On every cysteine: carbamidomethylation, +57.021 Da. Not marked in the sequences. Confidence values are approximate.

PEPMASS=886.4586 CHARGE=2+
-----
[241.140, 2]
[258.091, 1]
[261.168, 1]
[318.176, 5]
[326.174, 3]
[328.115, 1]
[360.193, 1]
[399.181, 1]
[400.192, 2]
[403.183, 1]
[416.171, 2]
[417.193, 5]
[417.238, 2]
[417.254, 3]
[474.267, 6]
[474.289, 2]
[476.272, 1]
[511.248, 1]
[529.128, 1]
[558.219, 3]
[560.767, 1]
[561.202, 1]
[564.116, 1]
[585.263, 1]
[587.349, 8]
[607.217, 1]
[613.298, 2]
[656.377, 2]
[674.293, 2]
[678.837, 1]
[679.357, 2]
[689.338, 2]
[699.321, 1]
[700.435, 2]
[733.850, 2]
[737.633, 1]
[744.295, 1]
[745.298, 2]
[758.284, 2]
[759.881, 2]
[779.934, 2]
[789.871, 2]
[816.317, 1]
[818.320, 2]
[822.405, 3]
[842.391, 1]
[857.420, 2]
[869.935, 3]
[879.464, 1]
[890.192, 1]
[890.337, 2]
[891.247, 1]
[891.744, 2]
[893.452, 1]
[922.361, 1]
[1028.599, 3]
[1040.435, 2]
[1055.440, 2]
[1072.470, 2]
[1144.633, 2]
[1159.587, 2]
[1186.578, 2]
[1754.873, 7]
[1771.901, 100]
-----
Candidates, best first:
* KQCPDDTQVIIGVGGGK, high, 99%
Modifications: only the fixed ones | Monoisotopic mass: 1770.8934 Da | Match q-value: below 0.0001 | From protein: Glycerol dehydrogenase 1 (gld1, O13702) | Location: 140-156 | Organism: Schizosaccharomyces pombe | Order not fixed by the main ion series: Q2-C3, P4-D6, T7-V9, G14-K17
Annotated peaks: y4 = 318.176 | b3-H2O = 399.181 | b3 = 417.193 | y5 = 417.238 | y6 = 474.267 | y7 = 587.349 | y8 = 700.435 | b6 = 744.295 | y16^2 = 822.405 | y11 = 1028.599 | b9-NH3 = 1055.440 | b9 = 1072.470 | prec = 1771.901

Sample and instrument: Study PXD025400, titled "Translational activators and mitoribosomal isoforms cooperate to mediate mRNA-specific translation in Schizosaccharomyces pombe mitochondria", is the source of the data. The biological source of the sample is Schizosaccharomyces pombe 927. Proteins were cut into peptides with trypsin. The mass spectrometer used for acquisition was timsTOF Pro.